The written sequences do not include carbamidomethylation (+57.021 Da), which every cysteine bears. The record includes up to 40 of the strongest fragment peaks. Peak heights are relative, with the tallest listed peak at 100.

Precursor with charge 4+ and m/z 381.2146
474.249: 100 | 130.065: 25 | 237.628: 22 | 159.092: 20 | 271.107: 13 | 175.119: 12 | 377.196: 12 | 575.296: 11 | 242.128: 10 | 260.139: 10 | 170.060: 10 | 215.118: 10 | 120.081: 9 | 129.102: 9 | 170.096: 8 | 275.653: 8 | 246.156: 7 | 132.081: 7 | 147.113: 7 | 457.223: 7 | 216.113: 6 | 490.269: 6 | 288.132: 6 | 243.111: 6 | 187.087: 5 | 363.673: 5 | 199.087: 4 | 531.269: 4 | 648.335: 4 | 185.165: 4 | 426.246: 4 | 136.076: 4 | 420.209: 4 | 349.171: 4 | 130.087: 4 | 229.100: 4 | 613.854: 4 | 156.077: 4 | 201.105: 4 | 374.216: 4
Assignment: GPIRDHVITIASDK
Confidence: fairly confident
Mods: none
Matched intensity: 7%
Bond coverage: 4 of 13
Observed mass: 1520.829 Da
Fragment annotation:
  129.102 y1-18
  130.087 y1-17
  147.113 y1
  349.171 y3
  374.216 y7^2
  420.209 y4

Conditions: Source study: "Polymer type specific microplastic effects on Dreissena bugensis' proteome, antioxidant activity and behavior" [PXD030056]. The sample was obtained from Dreissena rostriformis bugensis. Recorded for this sample: material: digestive gland. The digestion used trypsin. The experiment used Q Exactive HF-X as its mass spectrometer.